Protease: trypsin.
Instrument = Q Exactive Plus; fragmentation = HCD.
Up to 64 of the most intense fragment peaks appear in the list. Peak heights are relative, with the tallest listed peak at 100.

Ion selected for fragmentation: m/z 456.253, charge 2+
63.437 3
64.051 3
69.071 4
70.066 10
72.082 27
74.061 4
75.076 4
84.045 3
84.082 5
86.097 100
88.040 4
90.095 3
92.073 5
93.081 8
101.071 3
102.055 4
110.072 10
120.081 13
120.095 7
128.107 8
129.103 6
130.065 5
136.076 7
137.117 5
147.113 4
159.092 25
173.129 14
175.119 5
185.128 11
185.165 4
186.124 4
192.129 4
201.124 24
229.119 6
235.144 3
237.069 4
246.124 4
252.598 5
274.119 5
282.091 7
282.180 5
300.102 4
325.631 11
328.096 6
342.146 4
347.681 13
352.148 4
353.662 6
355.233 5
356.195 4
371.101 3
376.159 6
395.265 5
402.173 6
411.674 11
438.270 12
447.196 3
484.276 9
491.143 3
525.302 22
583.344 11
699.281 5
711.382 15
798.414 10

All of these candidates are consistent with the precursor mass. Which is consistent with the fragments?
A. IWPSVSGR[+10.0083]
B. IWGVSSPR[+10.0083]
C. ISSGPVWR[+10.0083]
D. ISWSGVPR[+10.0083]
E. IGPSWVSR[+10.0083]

D, which is ISWSGVPR[+10.0083]. Matching the b and y ions to the spectrum gives 2 for A, 3 for B, 5 for C, 8 for D and 2 for E.

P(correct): 0.99
Fragment assignments: 70.066: P immonium | 72.082: V immonium | 86.097: L/I immonium | 159.092: W immonium | 173.129: a2+ | 185.128: y1+ | 201.124: b2+ | 246.124: SW-CO internal | 274.119: SW internal | 282.180: y2+ | 347.681: y6-NH3++ | 356.195: y6++ | 438.270: y4+ | 525.302: y5+ | 711.382: y6+ | 798.414: y7+